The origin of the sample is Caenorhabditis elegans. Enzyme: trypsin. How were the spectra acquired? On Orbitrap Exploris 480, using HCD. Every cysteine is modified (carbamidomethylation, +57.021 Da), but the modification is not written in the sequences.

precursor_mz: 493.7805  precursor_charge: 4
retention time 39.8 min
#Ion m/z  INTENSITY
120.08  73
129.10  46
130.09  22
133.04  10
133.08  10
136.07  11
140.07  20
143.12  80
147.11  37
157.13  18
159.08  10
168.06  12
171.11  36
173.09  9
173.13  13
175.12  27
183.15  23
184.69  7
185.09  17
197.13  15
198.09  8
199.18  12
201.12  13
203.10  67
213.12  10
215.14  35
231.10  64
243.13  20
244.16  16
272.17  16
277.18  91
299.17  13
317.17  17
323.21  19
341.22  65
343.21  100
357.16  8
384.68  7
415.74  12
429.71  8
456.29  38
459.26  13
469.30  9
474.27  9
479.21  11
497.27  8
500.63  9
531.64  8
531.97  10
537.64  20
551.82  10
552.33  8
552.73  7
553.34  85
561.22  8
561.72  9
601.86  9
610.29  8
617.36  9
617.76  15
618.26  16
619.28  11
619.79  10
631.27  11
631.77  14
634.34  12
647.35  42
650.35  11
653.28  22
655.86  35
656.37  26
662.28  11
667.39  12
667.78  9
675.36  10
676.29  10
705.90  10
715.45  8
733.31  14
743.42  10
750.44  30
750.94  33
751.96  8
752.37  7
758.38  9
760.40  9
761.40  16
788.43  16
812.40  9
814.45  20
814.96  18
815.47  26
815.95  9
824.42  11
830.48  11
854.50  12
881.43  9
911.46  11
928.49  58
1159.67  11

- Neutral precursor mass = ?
  1971.093 Da, i.e. (m/z − 1.00728) × 4.

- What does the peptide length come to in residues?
  The peptide has 17 residues.

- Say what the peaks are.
  m/z 147.11: y_1
m/z 244.16: y_2
m/z 341.22: y_3
m/z 171.11: y_3^2+
m/z 551.82: y_9^2+
m/z 750.44: y_13^2+
m/z 500.63: y_13^3+
m/z 814.96: y_14^2+
m/z 231.10: b_2
m/z 634.34: b_11^2+
m/z 129.10: y_1-H2O
m/z 130.09: y_1-NH3
m/z 323.21: y_3-H2O
m/z 203.10: a_2
m/z 299.17: internal-GLQ
m/z 120.08: imm(F)
m/z 750.94: y_13^2+ isotope
m/z 815.47: y_14^2+ isotope

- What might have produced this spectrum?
  TEIEGLQVHFLHVKPPK
Confidence: almost certain, 99%

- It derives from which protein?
  Epoxide hydrolase (CELE_W01A11.1, Q23068), residues 121 to 137.

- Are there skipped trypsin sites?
  Missed sites: 0.